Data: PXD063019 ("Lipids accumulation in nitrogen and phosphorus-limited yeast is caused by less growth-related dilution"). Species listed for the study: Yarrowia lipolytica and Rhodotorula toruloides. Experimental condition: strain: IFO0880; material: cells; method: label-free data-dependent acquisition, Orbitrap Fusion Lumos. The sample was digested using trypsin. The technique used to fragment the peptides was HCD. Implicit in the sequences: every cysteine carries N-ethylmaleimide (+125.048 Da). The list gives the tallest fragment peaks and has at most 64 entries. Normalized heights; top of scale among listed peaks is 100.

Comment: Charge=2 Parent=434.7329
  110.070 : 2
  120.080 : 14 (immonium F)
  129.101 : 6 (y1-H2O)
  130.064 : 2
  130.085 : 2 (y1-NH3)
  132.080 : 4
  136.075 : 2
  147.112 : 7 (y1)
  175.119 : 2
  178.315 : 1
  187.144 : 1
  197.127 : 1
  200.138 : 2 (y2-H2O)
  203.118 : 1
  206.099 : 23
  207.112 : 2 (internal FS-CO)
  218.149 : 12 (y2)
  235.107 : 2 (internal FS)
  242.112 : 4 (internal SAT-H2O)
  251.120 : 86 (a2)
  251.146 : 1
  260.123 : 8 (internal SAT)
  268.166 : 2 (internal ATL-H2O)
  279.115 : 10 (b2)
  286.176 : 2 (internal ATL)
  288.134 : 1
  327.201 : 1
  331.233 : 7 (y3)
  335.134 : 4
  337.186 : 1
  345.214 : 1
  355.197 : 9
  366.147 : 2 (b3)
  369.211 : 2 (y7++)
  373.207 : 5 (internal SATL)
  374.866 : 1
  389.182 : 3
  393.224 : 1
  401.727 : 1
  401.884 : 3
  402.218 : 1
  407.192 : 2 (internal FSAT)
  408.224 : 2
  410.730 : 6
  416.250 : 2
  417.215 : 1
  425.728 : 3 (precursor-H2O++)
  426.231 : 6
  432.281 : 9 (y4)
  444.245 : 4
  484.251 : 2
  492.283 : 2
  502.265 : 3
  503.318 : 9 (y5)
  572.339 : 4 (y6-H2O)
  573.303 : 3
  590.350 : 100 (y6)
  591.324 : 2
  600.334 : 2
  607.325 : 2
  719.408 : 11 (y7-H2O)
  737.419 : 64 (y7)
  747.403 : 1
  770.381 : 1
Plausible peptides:
1) MFSATLAK (secure, 99%)
Mods: none
Precursor error: -1.4 ppm
Intensity explained: 78%
Specificity: one end was not made by the enzyme